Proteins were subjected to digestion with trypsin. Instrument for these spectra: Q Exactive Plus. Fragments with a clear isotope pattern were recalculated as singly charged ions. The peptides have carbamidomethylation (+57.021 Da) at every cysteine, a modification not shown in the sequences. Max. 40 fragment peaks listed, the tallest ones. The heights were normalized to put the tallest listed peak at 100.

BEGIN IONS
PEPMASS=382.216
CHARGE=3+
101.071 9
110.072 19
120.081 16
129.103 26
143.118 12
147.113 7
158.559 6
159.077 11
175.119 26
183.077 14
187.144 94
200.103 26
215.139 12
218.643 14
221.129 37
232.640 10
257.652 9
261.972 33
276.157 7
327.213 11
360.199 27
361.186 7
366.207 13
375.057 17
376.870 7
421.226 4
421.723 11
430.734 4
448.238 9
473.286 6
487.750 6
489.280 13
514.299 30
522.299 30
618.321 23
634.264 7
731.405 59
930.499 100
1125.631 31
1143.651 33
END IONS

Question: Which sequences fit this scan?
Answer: TIAQLEKGER, 99%

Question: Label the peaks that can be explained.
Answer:
* 101.071 = imm(Q)
* 175.119 = y1
* 187.144 = a2
* 200.103 = internal AQ
* 215.139 = b2
* 361.186 = y3
* 366.207 = y6++
* 421.226 = y7-H2O++
* 421.723 = y7-NH3++
* 489.280 = y4
* 522.299 = y9++
* 618.321 = y5
* 731.405 = y6
* 930.499 = y8

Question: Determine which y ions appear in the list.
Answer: y1, y3, y4, y5, y6, y8 and y9.